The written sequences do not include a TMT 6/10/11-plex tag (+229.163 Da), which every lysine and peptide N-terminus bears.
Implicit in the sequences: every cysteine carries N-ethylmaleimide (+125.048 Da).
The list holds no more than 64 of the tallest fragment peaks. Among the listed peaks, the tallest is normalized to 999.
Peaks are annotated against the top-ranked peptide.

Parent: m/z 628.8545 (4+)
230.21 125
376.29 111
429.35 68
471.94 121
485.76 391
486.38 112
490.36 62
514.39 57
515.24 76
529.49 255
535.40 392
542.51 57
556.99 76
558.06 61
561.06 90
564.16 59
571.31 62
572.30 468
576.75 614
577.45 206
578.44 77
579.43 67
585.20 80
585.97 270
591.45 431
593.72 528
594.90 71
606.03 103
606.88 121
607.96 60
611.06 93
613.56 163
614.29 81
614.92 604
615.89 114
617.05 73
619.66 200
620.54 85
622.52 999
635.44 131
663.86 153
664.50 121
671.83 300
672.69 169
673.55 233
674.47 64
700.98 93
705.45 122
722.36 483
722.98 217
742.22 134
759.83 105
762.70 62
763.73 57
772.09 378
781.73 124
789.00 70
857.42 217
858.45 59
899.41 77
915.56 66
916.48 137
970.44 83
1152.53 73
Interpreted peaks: y1 376.29, y4 673.55, y6(2+) 529.49, y7(2+) 593.72, y8(2+) 622.52, y9(2+) 671.83, y10(2+) 722.36, y11(2+) 772.09, y11(3+) 515.24, y13(3+) 591.45, b3 572.30, b5 742.22, b6 857.42, b7 970.44, b7(2+) 485.76, b8(2+) 535.40, b9(2+) 585.97, b10(2+) 635.44, b11(2+) 663.86, b9-H2O 1152.53, b9-H2O(2+) or y3 576.75, y4+i 674.47, b6+i 858.45
Possible sequences:
1. DVQIGDIVTVGECRPLSK (prob. 99%)
Mods: only the fixed ones
Precursor mass error: +4.6 ppm
Bonds covered: 11 of 17
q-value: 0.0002

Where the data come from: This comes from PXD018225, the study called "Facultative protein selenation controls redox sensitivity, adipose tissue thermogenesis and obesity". The sample under study is from Mus musculus. Digestion protease: trypsin. These are CID spectra acquired on LTQ Orbitrap Velos. Fragments were measured at unit resolution, so match them within 0.5 m/z.